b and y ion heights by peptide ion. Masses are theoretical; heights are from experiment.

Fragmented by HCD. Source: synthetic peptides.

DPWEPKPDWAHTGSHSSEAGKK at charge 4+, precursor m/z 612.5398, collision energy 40
147.113; 61.7% y1
213.087; 100.0% b2
275.208; 21.3% y2
332.229; 21.3% y3
399.166; 72.4% b3
403.266; 36.2% y4
422.220; 4.3% y8(2+)
528.209; 19.2% b4
532.309; 10.6% y5
544.770; 14.9% y11(2+)
565.601; 10.6% y16(3+)
608.299; 4.3% y17(3+)
613.300; 27.7% y12(2+)
619.341; 21.3% y6
648.818; 8.5% y13(2+)
682.298; 6.4% b18(3+)
706.373; 42.6% y7
741.858; 19.2% y14(2+)
799.371; 10.6% y15(2+)
843.432; 8.5% y8
847.898; 63.8% y16(2+)
850.409; 6.4% b7
930.464; 8.5% y9
960.472; 8.5% y18(2+)
987.485; 25.5% y10
1088.533; 29.8% y11
1225.592; 10.6% y12

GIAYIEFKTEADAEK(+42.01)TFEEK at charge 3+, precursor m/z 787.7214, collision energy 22
147.113; 20.0% y1
171.113; 39.0% b2
242.150; 44.0% b3
276.155; 6.0% y2
405.213; 36.0% b4
512.253; 9.0% y8(2+)
518.297; 9.0% b5
552.266; 11.0% y4
647.340; 9.0% b6
653.314; 26.0% y5
669.832; 8.0% b12(2+)
705.351; 5.0% b13(2+)
784.378; 19.0% y13(2+)
823.420; 29.0% y6
857.912; 23.0% y14(2+)
922.433; 74.0% y15(2+)
952.462; 25.0% y7
978.975; 100.0% y16(2+)
1023.499; 23.0% y8
1043.504; 9.0% b18(2+)
1060.507; 75.0% y17(2+)
1096.026; 75.0% y18(2+)
1138.526; 8.0% y9

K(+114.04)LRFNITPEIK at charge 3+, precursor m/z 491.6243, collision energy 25
147.113; 13.0% y1
243.650; 6.0% y4(2+)
256.669; 2.0% b3(2+)
260.197; 45.0% y2
294.174; 9.0% y5(2+)
330.203; 2.0% b4(2+)
350.716; 2.0% y6(2+)
356.229; 3.0% b2
387.224; 18.0% b5(2+)
389.239; 2.0% y3
443.767; 21.0% b6(2+)
486.292; 100.0% y4
494.290; 39.0% b7(2+)
512.330; 3.0% b3
542.817; 3.0% b8(2+)
559.322; 25.0% y9(2+)
587.340; 48.0% y5
607.338; 19.0% b9(2+)
615.864; 12.0% y10(2+)
659.399; 2.0% b4
663.880; 3.0% b10(2+)
700.424; 10.0% y6
773.442; 17.0% b5
814.467; 2.0% y7
886.526; 12.0% b6
961.535; 2.0% y8
987.573; 13.0% b7
1213.669; 3.0% b9